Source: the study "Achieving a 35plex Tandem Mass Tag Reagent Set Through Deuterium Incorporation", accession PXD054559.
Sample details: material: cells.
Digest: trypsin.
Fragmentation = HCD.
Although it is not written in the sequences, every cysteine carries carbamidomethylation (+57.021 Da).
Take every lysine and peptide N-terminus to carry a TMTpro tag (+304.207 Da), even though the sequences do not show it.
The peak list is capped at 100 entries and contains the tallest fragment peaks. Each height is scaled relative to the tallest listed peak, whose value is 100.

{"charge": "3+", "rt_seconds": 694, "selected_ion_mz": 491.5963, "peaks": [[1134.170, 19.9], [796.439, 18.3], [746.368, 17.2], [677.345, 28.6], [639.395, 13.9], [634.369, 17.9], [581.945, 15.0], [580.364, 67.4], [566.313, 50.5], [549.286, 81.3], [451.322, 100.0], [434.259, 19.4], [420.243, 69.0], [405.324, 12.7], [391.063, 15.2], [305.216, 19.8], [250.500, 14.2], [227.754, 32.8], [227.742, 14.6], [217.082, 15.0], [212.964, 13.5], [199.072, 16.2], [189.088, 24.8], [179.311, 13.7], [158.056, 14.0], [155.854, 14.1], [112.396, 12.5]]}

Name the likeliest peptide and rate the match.
DEQSEEK
Assignment confidence: 0.98

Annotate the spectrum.
189.088 [int SE-CO], 199.072 [int SE-H2O], 217.082 [int SE], 305.216 [whole tag], 420.243 [b(1)], 451.322 [y(1)], 549.286 [b(2)], 580.364 [y(2)], 677.345 [b(3)], 746.368 [b(4)-H2O], 796.439 [y(4)]

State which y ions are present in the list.
y1, y2 and y4.